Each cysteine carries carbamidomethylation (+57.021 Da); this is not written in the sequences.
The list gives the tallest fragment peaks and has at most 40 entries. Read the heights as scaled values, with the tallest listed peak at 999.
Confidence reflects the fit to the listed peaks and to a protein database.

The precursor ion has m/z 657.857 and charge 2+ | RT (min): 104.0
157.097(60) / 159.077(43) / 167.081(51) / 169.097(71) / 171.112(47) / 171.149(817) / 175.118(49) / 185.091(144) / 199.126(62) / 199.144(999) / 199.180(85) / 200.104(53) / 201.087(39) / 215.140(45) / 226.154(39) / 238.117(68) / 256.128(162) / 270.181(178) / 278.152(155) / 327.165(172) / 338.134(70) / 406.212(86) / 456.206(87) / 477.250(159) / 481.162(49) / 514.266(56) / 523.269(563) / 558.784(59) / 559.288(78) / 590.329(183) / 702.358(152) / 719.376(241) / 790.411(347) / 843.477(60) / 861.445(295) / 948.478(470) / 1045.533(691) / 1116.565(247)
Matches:
1. VVAPSAAELAQMK (99%)
Modified residues: none; Formula: C57H99N15O18S; Bonds covered: 10 of 12; Protein match: NAD(P) transhydrogenase subunit alpha part 1 (pntAA, Q14T74); Order taken from the database: M12-K13
Ions assigned:
ion	m/z
int(PS-CO)	157.097
int(SA)	159.077
int(PS-H2O)	167.081
int(AP)	169.097
int(VA)	171.112
a2+	171.149
int(PS)	185.091
b2+	199.144
int(AQ)	200.104
int(AE)	201.087
int(APS-H2O)	238.117
int(APS)	256.128
b3+	270.181
y2+	278.152
int(APSA)	327.165
y3+	406.212
int(PSAAE)	456.206
y4+	477.250
y10-H2O++	514.266
y10++	523.269
y11++	558.784
y11++ iso1	559.288
y5+	590.329
y6+	719.376
y7+	790.411
y8+	861.445
y9+	948.478
y10+	1045.533
y11+	1116.565

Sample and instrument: organism=Pseudomonas aeruginosa PAO1. The sample: material: cells; medium: M9 minimal medium; time: 16 h (mid-log phase). Digestion: trypsin. For these measurements the instrument was Q Exactive.